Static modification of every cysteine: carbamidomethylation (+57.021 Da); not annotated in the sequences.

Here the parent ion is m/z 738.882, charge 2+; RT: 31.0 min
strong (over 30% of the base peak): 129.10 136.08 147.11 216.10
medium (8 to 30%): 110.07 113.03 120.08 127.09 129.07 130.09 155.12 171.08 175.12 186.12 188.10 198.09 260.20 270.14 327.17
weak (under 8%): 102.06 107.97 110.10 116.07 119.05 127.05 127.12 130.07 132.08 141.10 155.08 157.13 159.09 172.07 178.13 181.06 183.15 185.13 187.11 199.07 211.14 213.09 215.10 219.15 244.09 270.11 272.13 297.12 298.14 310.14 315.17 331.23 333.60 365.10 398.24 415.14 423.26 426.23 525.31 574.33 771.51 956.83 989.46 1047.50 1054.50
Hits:
  [Delta:H(2)C(2)]-KGDVVVDADEYIK (tentative, 60%)
Labelled peaks:
y_1	147.11
y_2	260.20
y_3	423.26
b_1	155.12
b_3	327.17
b_4	426.23
b_5	525.31
b_10	1054.50
y_1-H2O	129.10
y_1-NH3	130.09
b_3-NH3	310.14
a_1	127.12
a_4	398.24
int GDV	272.13
immonium E	102.06
immonium Y	136.08

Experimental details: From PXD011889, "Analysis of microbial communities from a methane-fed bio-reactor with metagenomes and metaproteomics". Conditions of this sample: organism: bioreactor microbial community (Methylocystis, Pseudoxanthomonas, Meiothermus); treatment: methane with selenate as electron acceptor. The protease here was trypsin. The spectra come from Q Exactive Plus, and fragmentation was by HCD.